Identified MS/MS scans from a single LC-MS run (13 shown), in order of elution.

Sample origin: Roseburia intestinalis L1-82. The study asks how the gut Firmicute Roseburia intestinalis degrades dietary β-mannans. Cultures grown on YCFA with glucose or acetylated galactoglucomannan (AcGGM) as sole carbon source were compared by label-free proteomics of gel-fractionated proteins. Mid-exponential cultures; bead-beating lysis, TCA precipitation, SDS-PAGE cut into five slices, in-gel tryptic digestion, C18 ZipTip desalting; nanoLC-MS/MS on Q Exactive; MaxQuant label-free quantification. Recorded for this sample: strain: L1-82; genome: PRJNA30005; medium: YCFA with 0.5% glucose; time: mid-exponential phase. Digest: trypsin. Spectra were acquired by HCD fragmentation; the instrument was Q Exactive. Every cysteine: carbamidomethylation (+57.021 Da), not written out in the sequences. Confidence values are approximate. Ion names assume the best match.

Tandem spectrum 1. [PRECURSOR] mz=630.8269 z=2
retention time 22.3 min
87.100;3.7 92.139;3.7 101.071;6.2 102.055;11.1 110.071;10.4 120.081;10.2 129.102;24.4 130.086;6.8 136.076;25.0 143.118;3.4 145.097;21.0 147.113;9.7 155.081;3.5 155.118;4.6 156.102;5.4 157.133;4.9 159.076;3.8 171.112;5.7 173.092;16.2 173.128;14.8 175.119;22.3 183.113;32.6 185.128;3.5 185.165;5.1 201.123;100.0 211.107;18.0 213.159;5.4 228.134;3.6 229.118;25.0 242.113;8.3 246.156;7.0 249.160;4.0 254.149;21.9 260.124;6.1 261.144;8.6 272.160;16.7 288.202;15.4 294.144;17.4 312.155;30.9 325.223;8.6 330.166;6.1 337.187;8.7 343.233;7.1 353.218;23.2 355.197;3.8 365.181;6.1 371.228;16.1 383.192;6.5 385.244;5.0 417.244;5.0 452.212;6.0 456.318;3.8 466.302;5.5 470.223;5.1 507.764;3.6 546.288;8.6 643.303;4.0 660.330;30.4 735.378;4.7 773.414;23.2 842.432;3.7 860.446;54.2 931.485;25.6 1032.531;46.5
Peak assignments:
a1 102.055
internal TA-CO 145.097
internal TA-H2O 155.081
internal AS 159.076
internal TA 173.092
y1 175.119
a2 201.123
b2-H2O 211.107
internal LN 228.134
b2 229.118
internal TAS-H2O 242.113
internal VTA-H2O 254.149
internal TAS 260.124
internal VTA 272.160
y2 288.202
b3-H2O 312.155
b3 330.166
b4-H2O 383.192
y3 417.244
b5-H2O 470.223
y9-H2O²⁺ 507.764
y4 546.288
y5-NH3 643.303
y5 660.330
y6 773.414
y7-H2O 842.432
y7 860.446
y8 931.485
y9 1032.531
Candidates, best first:
1. EVTASLNEEIR: 99%
Formula: C52H89N15O21; Residues whose order the peaks leave open: E1-V2

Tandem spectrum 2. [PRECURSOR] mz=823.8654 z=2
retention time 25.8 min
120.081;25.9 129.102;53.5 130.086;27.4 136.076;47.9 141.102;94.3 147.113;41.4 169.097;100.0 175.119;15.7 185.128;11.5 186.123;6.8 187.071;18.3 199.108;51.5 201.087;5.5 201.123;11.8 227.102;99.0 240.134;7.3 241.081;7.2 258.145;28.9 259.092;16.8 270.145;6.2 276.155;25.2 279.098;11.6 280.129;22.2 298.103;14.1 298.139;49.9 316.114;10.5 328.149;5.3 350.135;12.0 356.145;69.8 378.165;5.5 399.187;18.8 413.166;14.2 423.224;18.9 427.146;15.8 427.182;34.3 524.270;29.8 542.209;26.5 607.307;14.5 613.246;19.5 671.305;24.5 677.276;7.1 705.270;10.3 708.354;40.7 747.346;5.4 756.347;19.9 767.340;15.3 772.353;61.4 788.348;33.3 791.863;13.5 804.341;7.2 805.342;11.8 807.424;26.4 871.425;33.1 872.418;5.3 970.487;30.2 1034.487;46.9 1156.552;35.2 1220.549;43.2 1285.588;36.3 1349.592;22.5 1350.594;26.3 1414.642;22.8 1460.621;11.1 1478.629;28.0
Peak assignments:
imm(F) 120.081
y1-H2O 129.102
y1-NH3 130.086
imm(Y) 136.076
a2 141.102
y1 147.113
b2 169.097
internal EG 187.071
internal PE-CO 199.108
internal VT 201.123
internal PE 227.102
internal EE-H2O 241.081
y2-H2O 258.145
internal EE 259.092
a3 270.145
y2 276.155
b3-H2O 280.129
internal EEG-H2O 298.103
b3 298.139
internal EEG 316.114
internal GEY 350.135
internal PEE 356.145
internal TFE 378.165
a4 399.187
internal PEEG 413.166
y3 423.224
b4 427.182
y4 524.270
internal PEEGE 542.209
y5-CH4SO 607.307
b6 613.246
y5 671.305
internal PEEGEY 705.270
y6-CH4SO 708.354
y13-CH4SO²⁺ 756.347
y6 772.353
y13²⁺ 788.348
precursor-CH4SO²⁺ 791.863
y7-CH4SO 807.424
y7 871.425
y8-CH4SO 970.487
y8 1034.487
y10-CH4SO 1156.552
y10 1220.549
y11-CH4SO 1285.588
y11 1349.592
y11 13C 1350.594
y12-CH4SO 1414.642
y12-H2O 1460.621
y12 1478.629
Candidates, best first:
1. APEEGEYVTM(ox)TFEK: 99%
Formula: C72H107N15O27S; Residues whose order the peaks leave open: G5-E6

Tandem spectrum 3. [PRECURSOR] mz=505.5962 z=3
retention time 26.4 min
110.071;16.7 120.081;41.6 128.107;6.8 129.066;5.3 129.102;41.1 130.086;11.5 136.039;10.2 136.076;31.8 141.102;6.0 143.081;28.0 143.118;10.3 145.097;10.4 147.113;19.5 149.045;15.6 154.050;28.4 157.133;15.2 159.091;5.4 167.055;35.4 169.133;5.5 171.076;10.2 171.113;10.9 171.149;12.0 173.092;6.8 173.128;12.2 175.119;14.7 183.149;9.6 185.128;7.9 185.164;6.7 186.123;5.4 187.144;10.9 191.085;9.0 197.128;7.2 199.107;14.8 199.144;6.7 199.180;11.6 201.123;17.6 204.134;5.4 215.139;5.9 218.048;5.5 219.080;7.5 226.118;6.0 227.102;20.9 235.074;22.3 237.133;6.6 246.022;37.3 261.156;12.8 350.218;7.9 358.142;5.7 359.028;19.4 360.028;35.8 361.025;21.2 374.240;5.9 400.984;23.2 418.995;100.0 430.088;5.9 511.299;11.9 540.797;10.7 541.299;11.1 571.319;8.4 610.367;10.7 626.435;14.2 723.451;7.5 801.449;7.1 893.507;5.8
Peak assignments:
imm(H) 110.071
y1-H2O 129.102
y1-NH3 130.086
y1 147.113
b2-CH4SO 171.076
b2 235.074
y2 261.156
y3 374.240
y4 511.299
y9²⁺ 540.797
y9²⁺ 13C 541.299
y5 610.367
y6 723.451
Candidates, best first:
1. SM(ox)VTPEMIVHINK: 90%
Formula: C65H111N17O20S2; Residues whose order the peaks leave open: S1-M2, V3-T4, P5-M7

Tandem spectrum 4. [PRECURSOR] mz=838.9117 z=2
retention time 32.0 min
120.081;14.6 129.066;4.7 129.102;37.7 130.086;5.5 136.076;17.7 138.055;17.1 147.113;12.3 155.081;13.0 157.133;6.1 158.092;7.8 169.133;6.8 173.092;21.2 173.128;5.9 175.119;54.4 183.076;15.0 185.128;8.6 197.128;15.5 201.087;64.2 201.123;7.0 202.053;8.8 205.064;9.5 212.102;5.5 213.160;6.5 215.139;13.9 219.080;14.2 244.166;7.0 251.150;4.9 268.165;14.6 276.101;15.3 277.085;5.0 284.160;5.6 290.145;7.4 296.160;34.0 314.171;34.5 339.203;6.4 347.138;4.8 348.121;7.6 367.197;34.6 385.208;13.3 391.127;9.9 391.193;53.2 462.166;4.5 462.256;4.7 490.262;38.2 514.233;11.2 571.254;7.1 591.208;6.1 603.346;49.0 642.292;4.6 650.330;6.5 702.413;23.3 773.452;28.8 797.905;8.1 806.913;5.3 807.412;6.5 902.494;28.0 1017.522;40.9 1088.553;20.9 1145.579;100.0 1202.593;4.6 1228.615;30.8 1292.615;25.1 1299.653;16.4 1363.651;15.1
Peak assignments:
internal GA 129.066
internal AL-CO 157.133
y1-NH3 158.092
a2 173.092
internal VT-CO 173.128
y1 175.119
b2-H2O 183.076
internal AL 185.128
b2 201.087
internal VT 201.123
internal M(ox)G 205.064
internal VL 213.160
internal AM(ox) 219.080
internal AM(ox)G 276.101
y2 290.145
b3-H2O 296.160
b3 314.171
internal AM(ox)GA 347.138
b4-H2O 367.197
b4 385.208
internal M(ox)GAD 391.127
y3 391.193
y4 490.262
b5-H2O 514.233
b6-H2O 571.254
y5 603.346
b7-H2O 642.292
y6 702.413
y7 773.452
precursor-CH4SO²⁺ 806.913
precursor-CH4SO²⁺ 13C 807.412
y8 902.494
y9 1017.522
y10 1088.553
y11 1145.579
y12-CH4SO 1228.615
y12 1292.615
y13-CH4SO 1299.653
y13 1363.651
Candidates, best first:
1. EALAM(ox)GADEAVLVTDR: 99%
Formula: C69H117N19O27S; Residues whose order the peaks leave open: E1-A2

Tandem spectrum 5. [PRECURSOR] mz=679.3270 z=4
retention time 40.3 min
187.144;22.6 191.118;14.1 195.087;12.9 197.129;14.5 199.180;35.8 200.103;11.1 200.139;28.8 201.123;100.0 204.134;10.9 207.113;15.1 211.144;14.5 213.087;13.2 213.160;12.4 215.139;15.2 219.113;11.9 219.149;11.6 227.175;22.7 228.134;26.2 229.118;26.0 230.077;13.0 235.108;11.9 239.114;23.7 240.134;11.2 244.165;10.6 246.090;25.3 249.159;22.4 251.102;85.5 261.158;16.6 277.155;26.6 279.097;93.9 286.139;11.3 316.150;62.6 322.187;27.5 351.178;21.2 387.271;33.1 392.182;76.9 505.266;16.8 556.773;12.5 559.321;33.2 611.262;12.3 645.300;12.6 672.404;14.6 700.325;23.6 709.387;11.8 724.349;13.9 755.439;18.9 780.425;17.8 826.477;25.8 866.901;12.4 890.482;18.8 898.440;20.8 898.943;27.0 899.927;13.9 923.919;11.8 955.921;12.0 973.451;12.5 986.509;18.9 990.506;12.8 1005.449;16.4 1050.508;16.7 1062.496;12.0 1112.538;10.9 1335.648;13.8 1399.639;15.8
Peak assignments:
b2 201.123
internal IGD 286.139
b3 316.150
internal VNH 351.178
y3 387.271
internal LDY 392.182
internal LDYL 505.266
y5 559.321
y6 672.404
y12²⁺ 700.325
y7-CH4SO 755.439
y8-CH4SO 826.477
y8 890.482
y16-CH4SO²⁺ 923.919
y16²⁺ 955.921
y17-CH4SO²⁺ 973.451
y9-CH4SO 986.509
y17²⁺ 1005.449
y9 1050.508
y12-CH4SO 1335.648
y12 1399.639
Candidates, best first:
1. SLDYLIVNHMEPDHCAM(ox)IGDIVR: 90%
Formula: C116H184N32O37S3; Residues whose order the peaks leave open: S1-L2, Y4-I6, N8-E11, P12-H14, A16-M17, G19-D20, I21-R23

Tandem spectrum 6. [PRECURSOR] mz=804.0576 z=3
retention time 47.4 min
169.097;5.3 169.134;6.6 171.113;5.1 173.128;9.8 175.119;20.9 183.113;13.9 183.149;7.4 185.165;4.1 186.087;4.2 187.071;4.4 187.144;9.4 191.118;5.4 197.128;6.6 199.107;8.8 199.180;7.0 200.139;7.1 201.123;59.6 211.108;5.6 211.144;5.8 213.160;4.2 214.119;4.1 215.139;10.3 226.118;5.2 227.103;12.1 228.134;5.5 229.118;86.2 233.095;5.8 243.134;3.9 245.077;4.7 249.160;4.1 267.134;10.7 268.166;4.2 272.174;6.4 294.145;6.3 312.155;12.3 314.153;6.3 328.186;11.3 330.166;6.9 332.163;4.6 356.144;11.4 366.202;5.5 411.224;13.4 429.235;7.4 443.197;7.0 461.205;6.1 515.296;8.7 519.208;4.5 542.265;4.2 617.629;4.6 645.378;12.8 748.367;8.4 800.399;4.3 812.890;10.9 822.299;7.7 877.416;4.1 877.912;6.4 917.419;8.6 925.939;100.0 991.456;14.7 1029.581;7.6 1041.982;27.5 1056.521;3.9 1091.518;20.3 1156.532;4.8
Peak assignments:
internal IG 171.113
y1 175.119
internal VI-CO 185.165
internal PE-CO 199.107
internal IN-CO 200.139
a2 201.123
b2-H2O 211.108
internal VI 213.160
internal PE 227.103
internal IN 228.134
b2 229.118
internal TM 233.095
internal EVT-H2O 312.155
internal VTM-H2O 314.153
b3 328.186
internal EVT 330.166
internal VTM 332.163
internal PEE 356.144
b4-H2O 411.224
b4 429.235
internal EVTM 461.205
y9²⁺ 515.296
internal PEEY 519.208
b5-H2O 542.265
y5 645.378
y13²⁺ 748.367
y7-NH3 800.399
y14²⁺ 812.890
y15²⁺ 877.416
y15²⁺ 13C 877.912
y16-NH3²⁺ 917.419
y16²⁺ 925.939
y17²⁺ 991.456
y9 1029.581
y18²⁺ 1041.982
y19²⁺ 1091.518
Candidates, best first:
1. VEVTMPEEYMGDVIGDINSRR: 99%
Formula: C101H164N28O36S2; Residues whose order the peaks leave open: V1-E2, Y9-D12, V13-D16, I17-R20

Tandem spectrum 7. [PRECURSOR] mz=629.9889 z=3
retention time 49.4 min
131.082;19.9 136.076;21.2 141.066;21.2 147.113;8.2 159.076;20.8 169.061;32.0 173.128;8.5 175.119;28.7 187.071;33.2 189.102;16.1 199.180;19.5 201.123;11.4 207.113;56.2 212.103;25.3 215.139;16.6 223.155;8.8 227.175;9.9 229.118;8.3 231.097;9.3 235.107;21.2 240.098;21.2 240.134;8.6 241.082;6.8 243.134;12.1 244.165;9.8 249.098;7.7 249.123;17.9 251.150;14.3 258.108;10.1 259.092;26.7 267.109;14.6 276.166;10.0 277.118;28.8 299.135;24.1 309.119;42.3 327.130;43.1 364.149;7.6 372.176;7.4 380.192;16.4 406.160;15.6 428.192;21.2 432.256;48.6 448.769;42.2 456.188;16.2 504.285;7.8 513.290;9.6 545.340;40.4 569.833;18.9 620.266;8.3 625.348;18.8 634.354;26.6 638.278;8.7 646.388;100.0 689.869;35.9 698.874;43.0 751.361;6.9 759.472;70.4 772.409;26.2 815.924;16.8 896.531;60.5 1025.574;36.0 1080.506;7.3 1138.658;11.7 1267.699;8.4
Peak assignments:
a2 159.076
b2-H2O 169.061
internal SL-CO 173.128
y1 175.119
b2 187.071
internal SL 201.123
internal SF-CO 207.113
internal LT 215.139
internal HL-CO 223.155
internal EE-CO 231.097
internal SF 235.107
b3-H2O 240.098
internal EE-H2O 241.082
internal EL 243.134
internal EH-H2O 249.098
internal FE-CO 249.123
internal HL 251.150
b3 258.108
internal EE 259.092
internal EH 267.109
internal FE 277.118
b4-H2O 327.130
internal SFE 364.149
internal EEL 372.176
internal LEH 380.192
internal FEE 406.160
y4 432.256
y8²⁺ 448.769
y9-H2O²⁺ 504.285
y9²⁺ 513.290
y5 545.340
y10²⁺ 569.833
y11-H2O²⁺ 625.348
y11²⁺ 634.354
y6 646.388
y12-H2O²⁺ 689.869
y12²⁺ 698.874
y7 759.472
y13²⁺ 772.409
y14²⁺ 815.924
y8 896.531
y9 1025.574
y10 1138.658
y11 1267.699
Candidates, best first:
1. EGASFEELEHLTLGSLR: 99%
Formula: C82H130N22O29; Residues whose order the peaks leave open: E1-G2, G14-L16

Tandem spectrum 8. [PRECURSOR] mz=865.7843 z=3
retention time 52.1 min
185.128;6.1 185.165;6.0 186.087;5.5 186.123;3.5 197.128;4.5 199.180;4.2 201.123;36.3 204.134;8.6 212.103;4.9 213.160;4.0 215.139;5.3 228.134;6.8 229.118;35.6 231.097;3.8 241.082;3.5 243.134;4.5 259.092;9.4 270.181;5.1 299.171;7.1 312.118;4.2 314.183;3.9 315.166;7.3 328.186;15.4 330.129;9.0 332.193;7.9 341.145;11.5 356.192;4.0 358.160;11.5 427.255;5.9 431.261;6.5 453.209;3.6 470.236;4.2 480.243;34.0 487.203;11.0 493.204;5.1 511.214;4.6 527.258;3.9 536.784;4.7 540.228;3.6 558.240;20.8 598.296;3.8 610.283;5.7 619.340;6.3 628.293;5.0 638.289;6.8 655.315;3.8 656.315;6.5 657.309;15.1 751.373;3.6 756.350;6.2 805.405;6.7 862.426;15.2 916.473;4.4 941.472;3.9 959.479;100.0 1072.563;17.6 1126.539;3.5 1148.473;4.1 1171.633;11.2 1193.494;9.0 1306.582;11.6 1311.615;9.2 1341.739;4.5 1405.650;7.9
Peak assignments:
internal IV-CO 185.165
internal QG 186.087
y2-H2O 186.123
a2 201.123
y2 204.134
internal PGG 212.103
internal IV 213.160
internal LE-CO 215.139
internal VQ 228.134
b2 229.118
internal EE-CO 231.097
internal EE-H2O 241.082
internal LE 243.134
internal EE 259.092
internal GIV 270.181
internal AVQ 299.171
internal EEA-H2O 312.118
y3-H2O 314.183
y3-NH3 315.166
internal EEA 330.129
y3 332.193
internal PGGE 341.145
internal GGLQ 356.192
b3 358.160
y4 431.261
y10²⁺ 480.243
b4 487.203
y11²⁺ 536.784
b5-H2O 540.228
b5 558.240
y6 619.340
b6 657.309
y8 805.405
y9 862.426
y10-H2O 941.472
y10 959.479
y11 1072.563
b11 1126.539
y12 1171.633
b13 1311.615
y14 1341.739
Candidates, best first:
1. DLEEAVQNGGLQGIVLPGGESTVQGK: 99%
Formula: C110H183N31O41; Residues whose order the peaks leave open: D1-L2, Q7-L11, G19-E20, S21-T22, G25-K26

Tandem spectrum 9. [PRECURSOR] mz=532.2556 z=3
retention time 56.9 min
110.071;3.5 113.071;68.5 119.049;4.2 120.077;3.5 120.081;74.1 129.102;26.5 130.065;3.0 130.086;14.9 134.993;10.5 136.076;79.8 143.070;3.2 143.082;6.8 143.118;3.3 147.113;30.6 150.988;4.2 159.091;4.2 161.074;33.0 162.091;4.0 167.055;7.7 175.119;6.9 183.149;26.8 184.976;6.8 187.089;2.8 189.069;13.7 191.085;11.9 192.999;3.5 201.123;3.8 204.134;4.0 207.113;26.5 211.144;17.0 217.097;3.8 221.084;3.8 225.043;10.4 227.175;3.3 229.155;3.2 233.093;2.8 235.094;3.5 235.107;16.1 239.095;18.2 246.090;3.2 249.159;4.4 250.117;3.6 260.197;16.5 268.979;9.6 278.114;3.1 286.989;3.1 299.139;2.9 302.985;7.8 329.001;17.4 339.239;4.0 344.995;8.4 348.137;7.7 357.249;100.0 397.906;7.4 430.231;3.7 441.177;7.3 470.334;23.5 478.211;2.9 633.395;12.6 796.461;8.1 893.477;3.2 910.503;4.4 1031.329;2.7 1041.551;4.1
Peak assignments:
imm(F) 120.081
y1-H2O 129.102
y1-NH3 130.086
imm(Y) 136.076
y1 147.113
a2 161.074
internal LP-CO 183.149
b2 189.069
internal FS-CO 207.113
internal LP 211.144
internal FS-H2O 217.097
internal FS 235.107
internal MN 246.090
internal NY-CO 250.117
y2 260.197
internal NY 278.114
y3-H2O 339.239
y3 357.249
internal NYY 441.177
y4 470.334
y5 633.395
y6 796.461
y7-NH3 893.477
y7 910.503
y8 1041.551
Candidates, best first:
1. GMFSMMNYYLPLK: 99%
Formula: C74H111N15O18S3; Residues whose order the peaks leave open: G1-M2, F3-M5

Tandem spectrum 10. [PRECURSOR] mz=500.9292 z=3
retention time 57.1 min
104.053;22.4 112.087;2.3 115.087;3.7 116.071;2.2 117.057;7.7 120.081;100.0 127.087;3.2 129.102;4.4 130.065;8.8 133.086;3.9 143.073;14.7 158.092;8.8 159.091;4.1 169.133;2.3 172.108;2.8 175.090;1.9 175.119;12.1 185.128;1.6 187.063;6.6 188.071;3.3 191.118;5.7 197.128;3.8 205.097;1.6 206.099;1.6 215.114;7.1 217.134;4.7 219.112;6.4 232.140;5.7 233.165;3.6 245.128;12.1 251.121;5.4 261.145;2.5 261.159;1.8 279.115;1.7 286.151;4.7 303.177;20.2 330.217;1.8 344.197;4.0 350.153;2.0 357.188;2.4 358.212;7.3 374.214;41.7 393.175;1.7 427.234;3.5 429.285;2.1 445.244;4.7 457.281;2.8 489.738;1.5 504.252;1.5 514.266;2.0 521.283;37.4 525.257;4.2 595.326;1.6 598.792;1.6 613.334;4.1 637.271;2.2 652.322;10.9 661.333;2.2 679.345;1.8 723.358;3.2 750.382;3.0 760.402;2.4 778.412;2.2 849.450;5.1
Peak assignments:
imm(M) 104.053
imm(R-NH3) 112.087
imm(F) 120.081
y1-NH3 158.092
a2 169.133
y1 175.119
internal FA-CO 191.118
b2 197.128
y2-NH3 215.114
internal PF-CO 217.134
internal FA 219.112
y2 232.140
internal FI-CO 233.165
internal PF 245.128
internal MF-CO 251.121
y5²⁺ 261.145
internal FI 261.159
internal MF 279.115
y3-NH3 286.151
y3 303.177
b3 344.197
internal FAM 350.153
y4-NH3 357.188
internal PFI 358.212
y4 374.214
internal SSFA 393.175
a4 429.285
internal PFIS 445.244
b4 457.281
y5-NH3 504.252
y5 521.283
b6-H2O 613.334
y6 652.322
internal PFISSF 679.345
y7 723.358
b7-H2O 760.402
b7 778.412
b8 849.450
Candidates, best first:
1. VPFISSFAMFAAGR: 95%
Formula: C71H105N17O17S; Residues whose order the peaks leave open: V1-P2, S5-F7

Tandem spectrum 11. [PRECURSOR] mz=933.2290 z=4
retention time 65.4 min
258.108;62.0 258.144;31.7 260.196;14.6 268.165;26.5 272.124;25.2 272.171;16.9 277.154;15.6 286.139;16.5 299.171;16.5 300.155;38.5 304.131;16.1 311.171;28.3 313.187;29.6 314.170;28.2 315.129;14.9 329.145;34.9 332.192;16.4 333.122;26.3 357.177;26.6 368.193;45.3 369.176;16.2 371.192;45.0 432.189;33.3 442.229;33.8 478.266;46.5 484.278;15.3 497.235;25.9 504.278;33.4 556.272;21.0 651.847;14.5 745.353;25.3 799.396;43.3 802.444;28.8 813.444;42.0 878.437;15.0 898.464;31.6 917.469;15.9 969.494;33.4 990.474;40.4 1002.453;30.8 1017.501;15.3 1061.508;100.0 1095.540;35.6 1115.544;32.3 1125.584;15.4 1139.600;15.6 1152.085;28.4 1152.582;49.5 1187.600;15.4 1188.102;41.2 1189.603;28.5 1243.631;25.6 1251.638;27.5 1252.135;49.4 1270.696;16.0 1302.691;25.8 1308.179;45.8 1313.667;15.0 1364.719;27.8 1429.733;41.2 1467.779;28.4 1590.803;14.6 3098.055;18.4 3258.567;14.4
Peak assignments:
internal GAE 258.108
y2-NH3 258.144
internal AEA 272.124
internal AID 300.155
b3 304.131
internal AIQ 313.187
internal EAI 314.170
internal GAEA 329.145
y3 332.192
internal GM(ox)GA 333.122
b5-CH4SO 368.193
internal IQE 371.192
b5 432.189
internal EAIQ 442.229
internal IQEL 484.278
b6-CH4SO 497.235
y5 504.278
y12²⁺ 651.847
b8 745.353
y9 990.474
b10 1002.453
y10 1061.508
y20²⁺ 1095.540
b11 1115.544
y21²⁺ 1152.085
b33³⁺ 1152.582
y22²⁺ 1187.600
y22²⁺ 13C 1188.102
y11 1189.603
y23²⁺ 1251.638
y23²⁺ 13C 1252.135
y12 1302.691
y24²⁺ 1308.179
y25²⁺ 1364.719
Candidates, best first:
1. VGM(ox)GAEAIQELLQAIDLEKDSAELKAELEDATGQK: 90%
Formula: C158H265N41O60S; Residues whose order the peaks leave open: V1-M3, G4-A5, E6-I8, Q9-E10, D16-E23, E27-D30, A31-T32, Q34-K35

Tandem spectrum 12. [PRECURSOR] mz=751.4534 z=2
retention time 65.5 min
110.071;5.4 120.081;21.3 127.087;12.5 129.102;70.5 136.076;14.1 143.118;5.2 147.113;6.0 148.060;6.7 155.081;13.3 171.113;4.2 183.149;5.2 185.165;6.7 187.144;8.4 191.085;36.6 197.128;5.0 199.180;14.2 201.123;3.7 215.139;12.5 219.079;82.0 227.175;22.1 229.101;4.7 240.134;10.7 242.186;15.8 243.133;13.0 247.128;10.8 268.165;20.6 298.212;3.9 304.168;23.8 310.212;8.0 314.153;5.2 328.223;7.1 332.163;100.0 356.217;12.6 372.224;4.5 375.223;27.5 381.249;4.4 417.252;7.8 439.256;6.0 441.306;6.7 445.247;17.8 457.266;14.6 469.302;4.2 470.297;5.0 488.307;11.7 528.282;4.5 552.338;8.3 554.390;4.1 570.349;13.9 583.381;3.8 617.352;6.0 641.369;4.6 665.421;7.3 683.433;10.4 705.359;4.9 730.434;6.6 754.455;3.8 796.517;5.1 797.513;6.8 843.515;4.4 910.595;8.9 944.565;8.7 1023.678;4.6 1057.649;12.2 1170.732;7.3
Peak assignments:
y1 148.060
b2-CH4SO 155.081
internal LT-CO 187.144
a2 191.085
internal LT-H2O 197.128
internal LI-CO 199.180
internal LT 215.139
b2 219.079
internal LI 227.175
internal IK 242.186
internal LE 243.133
y2 247.128
b3-CH4SO 268.165
internal ALI 298.212
a3 304.168
internal ILT-H2O 310.212
b3-H2O 314.153
internal ILT 328.223
b3 332.163
internal LLE 356.217
y3 375.223
b4-CH4SO 381.249
a4 417.252
internal LILT 441.306
b4 445.247
internal TLLE 457.266
internal LLEI 469.302
y4-H2O 470.297
y4 488.307
y5 617.352
b6-H2O 641.369
y6 730.434
b7-H2O 754.455
y7 843.515
y8 944.565
y9 1057.649
y10 1170.732
Candidates, best first:
1. M(ox)ALILTLLEIKVE: 99%
Formula: C69H124N14O20S; Residues whose order the peaks leave open: M1-A2

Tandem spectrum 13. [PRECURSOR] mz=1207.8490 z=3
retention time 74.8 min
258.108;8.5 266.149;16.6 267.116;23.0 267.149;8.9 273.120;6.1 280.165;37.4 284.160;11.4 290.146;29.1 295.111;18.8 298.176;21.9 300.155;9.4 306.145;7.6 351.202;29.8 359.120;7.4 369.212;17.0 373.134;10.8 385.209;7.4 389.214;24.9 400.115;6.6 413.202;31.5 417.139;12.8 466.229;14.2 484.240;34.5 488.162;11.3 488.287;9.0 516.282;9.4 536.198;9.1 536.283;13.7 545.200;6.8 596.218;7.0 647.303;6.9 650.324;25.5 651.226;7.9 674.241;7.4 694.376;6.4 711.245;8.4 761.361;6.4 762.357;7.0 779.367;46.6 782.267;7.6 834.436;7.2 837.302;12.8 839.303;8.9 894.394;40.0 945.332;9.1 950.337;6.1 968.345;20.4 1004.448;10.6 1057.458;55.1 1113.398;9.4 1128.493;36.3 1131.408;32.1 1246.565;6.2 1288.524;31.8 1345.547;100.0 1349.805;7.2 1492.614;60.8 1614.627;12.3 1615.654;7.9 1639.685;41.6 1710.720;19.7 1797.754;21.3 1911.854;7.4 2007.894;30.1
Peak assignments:
internal QE 258.108
internal PSV-H2O 266.149
a2 267.116
y2-NH3 273.120
internal PLS-H2O 280.165
internal PSV 284.160
y2 290.146
b2 295.111
internal PLS 298.176
internal VEA 300.155
internal SAF 306.145
internal DDQ 359.120
internal APLS 369.212
internal DQE 373.134
y3 389.214
internal PSVE 413.202
internal WDD 417.139
internal PSVEA 484.240
internal DDQE 488.162
internal PLSAF 516.282
internal DQEY 536.198
y4 536.283
internal WDDQ 545.200
b4 596.218
y5 650.324
b5 711.245
y6-H2O 761.361
y6 779.367
b6 839.303
y7 894.394
b7-H2O 950.337
b7 968.345
y17²⁺ 1004.448
y8 1057.458
b8-H2O 1113.398
y9 1128.493
b8 1131.408
y10 1288.524
y11 1345.547
y12 1492.614
b13 1614.627
y13 1639.685
y14 1710.720
y15 1797.754
y17 2007.894
Candidates, best first:
1. MYWDDQEYPSVEAPLSAFFGCAYDENFVDR: 99%
Formula: C164H221N37O53S2; Residues whose order the peaks leave open: M1-Y2, W3-D4, P9-A13, P14-L15, D29-R30